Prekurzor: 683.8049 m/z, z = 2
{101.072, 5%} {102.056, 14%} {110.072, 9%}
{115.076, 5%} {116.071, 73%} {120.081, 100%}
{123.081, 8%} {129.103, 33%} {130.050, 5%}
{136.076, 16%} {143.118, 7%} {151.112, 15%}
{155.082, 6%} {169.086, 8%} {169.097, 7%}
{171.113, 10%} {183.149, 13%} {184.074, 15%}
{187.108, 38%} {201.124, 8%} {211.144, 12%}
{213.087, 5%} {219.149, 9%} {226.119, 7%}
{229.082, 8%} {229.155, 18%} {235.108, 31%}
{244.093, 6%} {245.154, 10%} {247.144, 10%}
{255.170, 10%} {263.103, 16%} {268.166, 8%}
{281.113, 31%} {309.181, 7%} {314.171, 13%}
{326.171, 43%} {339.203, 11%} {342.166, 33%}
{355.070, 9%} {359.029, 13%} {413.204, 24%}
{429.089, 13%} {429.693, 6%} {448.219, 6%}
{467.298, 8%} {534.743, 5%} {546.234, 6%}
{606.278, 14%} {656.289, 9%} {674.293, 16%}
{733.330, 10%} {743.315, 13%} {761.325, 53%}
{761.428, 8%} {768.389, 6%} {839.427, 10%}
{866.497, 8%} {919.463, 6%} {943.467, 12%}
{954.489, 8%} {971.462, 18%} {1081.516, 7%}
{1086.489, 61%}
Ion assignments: 281.113: y2+ | 606.278: y5+ | 546.234: b4+ | 674.293: b6+ | 761.325: b7+ | 429.693: b8++ | 971.462: b9+ | 1086.489: b10+ | 263.103: y2-H2O+ | 656.289: b6-H2O+ | 743.315: b7-H2O+ | 534.743: b10-H2O++ | 733.330: a7+ | 943.467: a9+ | 326.171: internal PLD | 413.204: internal SPLD | 102.056: imm. E | 120.081: imm. F
Best match: MREEGASPLDFD
Match confidence: 99%
Modified residues: none | Chemical formula: C57H87N15O22S | Monoisotopic mass: 1365.5871 Da | Error: +6.0 ppm | Intensity explained: 44% | Bonds covered: 6 of 11 | Source protein: Vesicle-fusing ATPase (Nsf, P46460) | Position in protein: 733-744 | Measured neutral mass: 1365.595 Da | Residues whose order the peaks leave open: M1-E4, G5-A6, F11-D12

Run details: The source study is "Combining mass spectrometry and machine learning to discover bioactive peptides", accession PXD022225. Species of origin: Mus musculus. Recorded for this sample: material: brain; strain: C57BL/KS; genotype: Lepr db/+; health: lean control; time: age 15 weeks. Protease digestion: not performed. Precursor fragmentation: HCD.